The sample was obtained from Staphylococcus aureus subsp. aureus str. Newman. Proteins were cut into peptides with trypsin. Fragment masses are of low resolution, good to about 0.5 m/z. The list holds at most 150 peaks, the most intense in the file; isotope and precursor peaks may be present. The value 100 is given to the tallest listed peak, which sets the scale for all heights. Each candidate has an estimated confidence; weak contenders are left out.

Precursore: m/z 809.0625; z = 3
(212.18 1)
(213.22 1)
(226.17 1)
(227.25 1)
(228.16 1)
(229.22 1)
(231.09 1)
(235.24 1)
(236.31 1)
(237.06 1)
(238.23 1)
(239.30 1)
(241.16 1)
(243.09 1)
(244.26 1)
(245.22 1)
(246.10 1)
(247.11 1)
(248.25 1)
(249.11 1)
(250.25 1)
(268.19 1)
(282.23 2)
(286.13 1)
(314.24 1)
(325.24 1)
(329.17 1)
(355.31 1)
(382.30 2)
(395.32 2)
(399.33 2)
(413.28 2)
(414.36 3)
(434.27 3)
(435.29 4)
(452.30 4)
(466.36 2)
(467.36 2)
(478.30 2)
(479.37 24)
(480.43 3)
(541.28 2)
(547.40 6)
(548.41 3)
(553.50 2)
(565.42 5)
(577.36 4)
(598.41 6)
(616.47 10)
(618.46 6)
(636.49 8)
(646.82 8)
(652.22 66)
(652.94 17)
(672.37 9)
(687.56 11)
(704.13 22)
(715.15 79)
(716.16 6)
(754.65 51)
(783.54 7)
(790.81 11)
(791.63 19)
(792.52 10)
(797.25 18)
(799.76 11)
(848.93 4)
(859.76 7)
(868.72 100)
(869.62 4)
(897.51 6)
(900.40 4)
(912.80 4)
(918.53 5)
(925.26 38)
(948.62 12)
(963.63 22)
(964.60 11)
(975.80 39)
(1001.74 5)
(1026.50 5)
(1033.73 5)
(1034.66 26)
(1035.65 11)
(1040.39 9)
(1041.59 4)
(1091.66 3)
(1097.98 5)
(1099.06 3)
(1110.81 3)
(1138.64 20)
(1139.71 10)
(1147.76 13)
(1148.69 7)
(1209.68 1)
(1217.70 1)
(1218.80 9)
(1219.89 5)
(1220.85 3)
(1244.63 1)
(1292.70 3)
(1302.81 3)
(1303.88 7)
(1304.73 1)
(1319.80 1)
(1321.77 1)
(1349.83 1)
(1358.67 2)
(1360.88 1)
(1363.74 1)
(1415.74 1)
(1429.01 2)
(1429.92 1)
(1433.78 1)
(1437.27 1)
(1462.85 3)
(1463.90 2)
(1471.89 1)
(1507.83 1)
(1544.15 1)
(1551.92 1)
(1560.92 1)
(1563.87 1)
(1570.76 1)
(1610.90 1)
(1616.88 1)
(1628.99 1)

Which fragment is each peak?
y3 +ITR[Label:13C(6)15N(4)]	399.33
y11^2	598.41
y12 +P	1292.70
y12^2	646.82
y13^2 +N	704.13
y14^2 +T	754.65
y16^2 +EV	868.72
y17^2 +I	925.26
y18^2 +T	975.80
y19^2 +E	1040.39
b6	577.36
b9 +IEV	918.53
y8-18	948.62
b7-18	672.37
b9-18	900.40

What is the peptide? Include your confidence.
GSSDETIEVTNPATGETLSHITR[Label:13C(6)15N(4)] (prob. 0.99)

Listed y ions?
y3, y11, y12, y13, y14, y16, y17, y18 and y19.

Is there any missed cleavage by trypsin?
No site was missed.

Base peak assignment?
m/z: 868.72 | Ion: y16^2 | Description: the last 16 residues (EVTNPATGETLSHITR), charge 2+

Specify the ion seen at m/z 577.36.
The peak at m/z 577.36 belongs to b6, i.e. the first 6 residues (GSSDET), charge 1+.